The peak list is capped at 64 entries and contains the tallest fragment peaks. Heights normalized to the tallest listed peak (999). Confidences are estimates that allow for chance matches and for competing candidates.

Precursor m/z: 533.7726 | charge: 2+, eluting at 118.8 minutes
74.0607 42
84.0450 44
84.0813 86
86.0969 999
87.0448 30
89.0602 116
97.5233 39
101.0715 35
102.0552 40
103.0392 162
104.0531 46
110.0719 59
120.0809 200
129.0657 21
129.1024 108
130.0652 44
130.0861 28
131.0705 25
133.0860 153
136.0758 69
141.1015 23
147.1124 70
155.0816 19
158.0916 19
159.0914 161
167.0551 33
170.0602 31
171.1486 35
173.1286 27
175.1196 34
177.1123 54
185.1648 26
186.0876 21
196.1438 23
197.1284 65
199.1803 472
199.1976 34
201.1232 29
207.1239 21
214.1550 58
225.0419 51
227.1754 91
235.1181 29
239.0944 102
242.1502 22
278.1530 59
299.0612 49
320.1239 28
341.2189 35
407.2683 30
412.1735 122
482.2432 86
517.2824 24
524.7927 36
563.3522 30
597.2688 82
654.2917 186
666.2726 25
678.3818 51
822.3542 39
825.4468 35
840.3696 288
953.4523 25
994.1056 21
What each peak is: imm L/I (86.10), a2 (199.18), y7 (840.37), imm F (120.08), y6 (654.29), imm W (159.09), y7-NH3 2+ (412.17), y1-H2O (129.10), b2 (227.18), imm K-NH3 (84.08), y4 (482.24), y5 (597.27), y1 (147.11), y2 (278.15), imm M (104.05), y1-NH3 (130.09), int(N(deam)GF) (320.12), y8 (953.45)
Best candidate: LIWGN(deam)GFMK
Posterior probability: 99%
Other candidates: n/a
Modified residues: deamidation on N5
Calculated monoisotopic mass: 1065.5317 Da
Error: -1.0 ppm

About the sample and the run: The sample analysed here came from Arabidopsis thaliana. Conditions of this sample: material: seedlings; time: 8 days growth, 6 h biotin labelling; medium: liquid medium; extract: streptavidin-purified biotinylated proteins, on-bead trypsin digest. Protein cleavage by trypsin. Run on Q Exactive Plus.